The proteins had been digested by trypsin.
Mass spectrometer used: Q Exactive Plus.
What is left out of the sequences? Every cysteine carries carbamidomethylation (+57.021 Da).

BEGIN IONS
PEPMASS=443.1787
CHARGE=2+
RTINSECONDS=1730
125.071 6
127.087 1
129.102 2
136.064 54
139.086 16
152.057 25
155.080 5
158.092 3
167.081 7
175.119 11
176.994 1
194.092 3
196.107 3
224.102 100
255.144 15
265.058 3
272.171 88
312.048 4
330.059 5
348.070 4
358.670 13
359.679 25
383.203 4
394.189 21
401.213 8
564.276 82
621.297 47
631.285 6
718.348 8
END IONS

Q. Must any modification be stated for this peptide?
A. Yes. Modification(s): phosphorylation on S1.

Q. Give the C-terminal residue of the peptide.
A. Arginine (R)

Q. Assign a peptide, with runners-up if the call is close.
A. S(ph)PGYEPR (0.99)

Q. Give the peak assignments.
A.
- 127.09: internal PG-28
- 155.08: internal PG
- 158.09: y(1)-17
- 167.08: b(2)-98
- 175.12: y(1)
- 224.10: b(3)-98
- 255.14: y(2)-17
- 265.06: b(2)
- 272.17: y(2)
- 359.68: y(6)^2
- 383.20: y(3)-18
- 394.19: precursor-98^2
- 401.21: y(3)
- 564.28: y(4)
- 621.30: y(5)
- 718.35: y(6)